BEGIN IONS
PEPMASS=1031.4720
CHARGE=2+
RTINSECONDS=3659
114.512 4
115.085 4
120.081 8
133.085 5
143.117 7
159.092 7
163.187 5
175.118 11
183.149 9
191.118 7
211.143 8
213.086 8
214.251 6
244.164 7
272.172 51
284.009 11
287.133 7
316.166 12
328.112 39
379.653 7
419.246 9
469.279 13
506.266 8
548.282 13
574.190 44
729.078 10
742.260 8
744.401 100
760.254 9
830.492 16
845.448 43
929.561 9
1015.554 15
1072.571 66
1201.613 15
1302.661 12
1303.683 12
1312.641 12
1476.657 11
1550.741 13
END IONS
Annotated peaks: 120.08: immonium F; 159.09: immonium W; 175.12: y1; 272.17: y2; 548.28: y4; 574.19: b5; 742.26: b6-H2O; 744.40: y6; 845.45: y7; 1015.55: y9; 1072.57: y10; 1201.61: y11; 1302.66: y12
Best candidate: [+42.0106]-GQGC[+57.0215]EWTEGGITPVFEPR [99%]
Formula: C90H132N24O30S | Calculated monoisotopic mass: 2060.9262 Da | Precursor error: +1.6 ppm | Bond coverage: 10 of 17

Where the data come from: Biological source: Homo sapiens. Which fragmentation method? HCD.